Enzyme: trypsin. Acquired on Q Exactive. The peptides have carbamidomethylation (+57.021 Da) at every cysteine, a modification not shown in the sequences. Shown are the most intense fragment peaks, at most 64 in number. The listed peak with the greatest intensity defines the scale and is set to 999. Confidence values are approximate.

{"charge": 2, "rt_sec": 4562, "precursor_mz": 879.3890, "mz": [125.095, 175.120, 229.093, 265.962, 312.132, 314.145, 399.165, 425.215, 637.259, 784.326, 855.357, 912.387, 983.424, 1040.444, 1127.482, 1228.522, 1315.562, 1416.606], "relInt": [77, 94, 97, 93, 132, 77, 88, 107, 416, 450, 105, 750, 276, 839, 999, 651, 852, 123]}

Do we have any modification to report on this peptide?
None.

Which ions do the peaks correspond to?
y1 175.120; y5 637.259; y6 784.326; y7 855.357; y8 912.387; y9 983.424; y10 1040.444; y11 1127.482; y12 1228.522; y13 1315.562; y14 1416.606; b6-H2O 425.215; internal-GGGG 229.093

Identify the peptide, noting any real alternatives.
IGGGGTSTSGAGAFGNMCR
P(correct): 99%

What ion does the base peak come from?
At m/z 1127.482 the ion is y11, which denotes the last 11 residues (SGAGAFGNMCR), charge 1+.

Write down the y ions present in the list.
y1, y5, y6, y7, y8, y9, y10, y11, y12, y13 and y14.

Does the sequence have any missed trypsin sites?
No site was missed.